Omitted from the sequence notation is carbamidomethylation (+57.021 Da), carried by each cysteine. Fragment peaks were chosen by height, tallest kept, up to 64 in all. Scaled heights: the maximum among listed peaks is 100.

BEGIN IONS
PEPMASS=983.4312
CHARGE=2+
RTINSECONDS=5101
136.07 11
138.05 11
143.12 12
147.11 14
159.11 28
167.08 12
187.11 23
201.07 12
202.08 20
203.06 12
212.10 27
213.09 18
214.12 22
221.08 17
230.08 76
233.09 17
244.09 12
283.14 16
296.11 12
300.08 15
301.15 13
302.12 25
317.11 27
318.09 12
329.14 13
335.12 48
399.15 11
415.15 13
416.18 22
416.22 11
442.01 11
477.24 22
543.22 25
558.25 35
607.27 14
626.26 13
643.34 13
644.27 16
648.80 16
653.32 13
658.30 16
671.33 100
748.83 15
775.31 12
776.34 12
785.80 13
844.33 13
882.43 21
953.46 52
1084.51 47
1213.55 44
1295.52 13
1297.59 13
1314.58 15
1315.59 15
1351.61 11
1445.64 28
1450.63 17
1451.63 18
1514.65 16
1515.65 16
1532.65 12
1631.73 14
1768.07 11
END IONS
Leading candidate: KQEGDLPNAMETMSVNDS (very high)
Modifications: none
Chemical formula: C78H128N22O33S2
Calculated mass: 1964.8456 Da
Bond coverage: 11 of 17
From protein: Serine--tRNA ligase, cytoplasmic (SARS1, A0A671UBC4)
Position in protein: 536-553
Organism: Sparus aurata
Observed mass: 1964.848 Da
Order not shown by the fragments: K1-D5, P7-N8, D17-S18
Peak annotations:
* 159.11 = int. SV-28
* 187.11 = int. SV
* 202.08 = int. ND-28
* 203.06 = y2-18
* 212.10 = int. PN
* 214.12 = int. VN
* 221.08 = y2
* 230.08 = int. ND
* 233.09 = int. TM
* 283.14 = int. PNA
* 301.15 = int. SVN
* 317.11 = y3-18
* 318.09 = y3-17
* 329.14 = int. VND
* 335.12 = y3
* 416.18 = y4-18
* 477.24 = b9^2
* 543.22 = int. PNAME
* 558.25 = b5
* 607.27 = b11^2
* 643.34 = a6
* 644.27 = int. PNAMET
* 648.80 = b12-18^2
* 653.32 = b6-18
* 671.33 = b6
* 882.43 = b8
* 953.46 = b9
* 1084.51 = b10
* 1213.55 = b11
* 1295.52 = y12
* 1314.58 = b12
* 1315.59 = b12 13C
* 1445.64 = b13
* 1514.65 = b14-18
* 1515.65 = b14-17
* 1532.65 = b14
* 1631.73 = b15

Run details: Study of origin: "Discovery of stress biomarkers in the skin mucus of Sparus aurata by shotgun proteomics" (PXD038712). Organism of origin: Sparus aurata. Sample conditions: material: skin mucus; treatment: hypoxia. Cleaved with trypsin. Instrument: Q Exactive.